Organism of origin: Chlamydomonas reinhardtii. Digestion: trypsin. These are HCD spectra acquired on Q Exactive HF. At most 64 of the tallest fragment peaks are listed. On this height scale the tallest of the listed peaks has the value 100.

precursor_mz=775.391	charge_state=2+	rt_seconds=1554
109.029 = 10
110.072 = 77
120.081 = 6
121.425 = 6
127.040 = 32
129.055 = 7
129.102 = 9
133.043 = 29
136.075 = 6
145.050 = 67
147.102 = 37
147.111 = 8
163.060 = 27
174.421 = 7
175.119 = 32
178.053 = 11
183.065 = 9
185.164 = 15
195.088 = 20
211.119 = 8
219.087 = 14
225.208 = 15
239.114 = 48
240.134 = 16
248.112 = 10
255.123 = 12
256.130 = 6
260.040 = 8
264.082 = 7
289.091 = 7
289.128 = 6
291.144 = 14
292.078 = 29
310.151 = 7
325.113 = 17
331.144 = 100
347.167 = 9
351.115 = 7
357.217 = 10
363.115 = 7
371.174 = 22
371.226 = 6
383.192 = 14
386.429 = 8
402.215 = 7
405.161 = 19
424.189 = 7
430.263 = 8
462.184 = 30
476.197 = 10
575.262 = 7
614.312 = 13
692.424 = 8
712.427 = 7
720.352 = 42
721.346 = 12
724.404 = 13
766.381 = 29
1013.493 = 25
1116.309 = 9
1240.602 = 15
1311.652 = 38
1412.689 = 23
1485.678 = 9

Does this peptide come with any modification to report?
Negative.

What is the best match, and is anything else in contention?
HTANLSSDEVAHLR
Estimated probability: 0.99

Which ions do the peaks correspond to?
110.072 [immonium H], 175.119 [y1], 211.119 [a2], 239.114 [b2], 310.151 [b3], 347.167 [b7-H2O++], 424.189 [b4], 724.404 [y6], 766.381 [p-H2O++], 1013.493 [y9], 1240.602 [y11], 1311.652 [y12], 1412.689 [y13]

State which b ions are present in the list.
b2, b3 and b4.